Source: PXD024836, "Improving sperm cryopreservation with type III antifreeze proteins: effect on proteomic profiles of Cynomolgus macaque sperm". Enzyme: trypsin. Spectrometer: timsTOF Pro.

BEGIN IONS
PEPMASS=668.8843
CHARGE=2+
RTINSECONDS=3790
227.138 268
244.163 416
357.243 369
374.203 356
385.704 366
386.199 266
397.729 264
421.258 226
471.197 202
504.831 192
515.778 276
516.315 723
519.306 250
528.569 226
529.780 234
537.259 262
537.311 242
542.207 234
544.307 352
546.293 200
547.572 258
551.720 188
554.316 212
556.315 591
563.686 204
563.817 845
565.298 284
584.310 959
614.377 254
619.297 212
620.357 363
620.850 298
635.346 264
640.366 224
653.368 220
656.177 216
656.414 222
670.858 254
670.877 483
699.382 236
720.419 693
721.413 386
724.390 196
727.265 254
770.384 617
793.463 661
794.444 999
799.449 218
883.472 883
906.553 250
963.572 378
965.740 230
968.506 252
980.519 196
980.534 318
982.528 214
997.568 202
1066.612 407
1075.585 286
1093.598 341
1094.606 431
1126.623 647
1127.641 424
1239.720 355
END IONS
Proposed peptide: PLYGLHLWLPK
Confidence: 99%
Formula: C68H101N15O13
Mass error: -12.2 ppm
Explained intensity: 39%
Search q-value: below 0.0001
Order not fixed by the main ion series: P10-K11
Peak labels:
227.138 → y2-NH3+
244.163 → y2+
357.243 → y3+
374.203 → b3+
397.729 → b7++
516.315 → a5+
544.307 → b5+
563.817 → y9++
620.357 → y10++
656.414 → y5+
793.463 → y6+
794.444 → b7+
906.553 → y7+
963.572 → y8+
980.534 → b8+
1075.585 → b9-H2O+
1093.598 → b9+
1094.606 → b9+ 13C
1126.623 → y9+
1239.720 → y10+